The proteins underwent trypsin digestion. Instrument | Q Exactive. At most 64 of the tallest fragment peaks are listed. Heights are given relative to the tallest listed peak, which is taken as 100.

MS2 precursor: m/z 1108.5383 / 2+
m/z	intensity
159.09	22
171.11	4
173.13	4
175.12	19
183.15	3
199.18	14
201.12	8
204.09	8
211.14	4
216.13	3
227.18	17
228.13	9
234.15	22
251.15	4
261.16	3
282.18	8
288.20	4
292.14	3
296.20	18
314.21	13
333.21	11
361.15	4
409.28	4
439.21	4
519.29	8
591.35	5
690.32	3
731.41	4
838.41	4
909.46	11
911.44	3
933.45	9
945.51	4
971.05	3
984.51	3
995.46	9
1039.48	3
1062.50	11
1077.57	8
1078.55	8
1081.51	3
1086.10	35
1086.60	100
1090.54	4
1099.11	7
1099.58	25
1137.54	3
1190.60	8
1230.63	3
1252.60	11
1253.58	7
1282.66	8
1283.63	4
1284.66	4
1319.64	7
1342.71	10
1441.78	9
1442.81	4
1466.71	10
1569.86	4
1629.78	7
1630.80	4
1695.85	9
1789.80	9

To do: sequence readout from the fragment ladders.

With a charge of 2+, the precursor at m/z 1108.5383 amounts to 2215.062 Da as a neutral molecule.

y fragments, read from the C-terminus, starting with one water and one proton (19.018):
y2 234.15: +215.13 = a gap that fits K + S (order open)
y3 333.21: +99.06 = V
y4 519.29: +186.08 = W
y(n) 933.45: +414.16 = a gap that this step does not resolve
y(n) 1062.50: +129.05 = E
y(n) 1190.60: +128.10 = K
y(n) 1319.64: +129.04 = E
y(n) 1466.71: +147.07 = F
y(n) 1629.78: +163.07 = Y
y(n) 1789.80: +160.02 = C(+57.02)
Difference between MH+ and the last y ion: 426.27 = a gap that this step does not resolve

b series read N-terminus first; origin at a proton (1.007):
b2 227.18: +226.17 = possibly L/I + L/I
b3 314.21: +87.03 = S
b(n) 1283.63: +969.42 = a gap that this step does not resolve

Given the precursor mass, the b ion at 314.21 and the y ion at 1789.80 break bonds that are 113.07 apart: L/I

These steps get as far as {226.17}SLC(+57.02)YFEKE{414.16}WV{215.13}, leaving the gaps open. Read L as L or I.

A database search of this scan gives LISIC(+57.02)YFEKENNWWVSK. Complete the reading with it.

LI weighs 226.168, for the gap of 226.17.
NNW weighs 414.165, for the gap of 414.16.
SK weighs 215.127, for the gap of 215.13.
The peptide's calculated mass is 2215.077 Da.

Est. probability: 90%
Fragment matches: [(159.09, "immonium W"), (199.18, "a2"), (216.13, "y2-H2O"), (227.18, "b2"), (234.15, "y2"), (296.20, "b3-H2O"), (314.21, "b3"), (333.21, "y3"), (361.15, "internal SIC(+57.02)"), (409.28, "b4-H2O"), (519.29, "y4"), (933.45, "y7"), (995.46, "y15²⁺"), (1062.50, "y8"), (1190.60, "y9"), (1283.63, "b10"), (1319.64, "y10"), (1466.71, "y11"), (1629.78, "y12"), (1789.80, "y13")]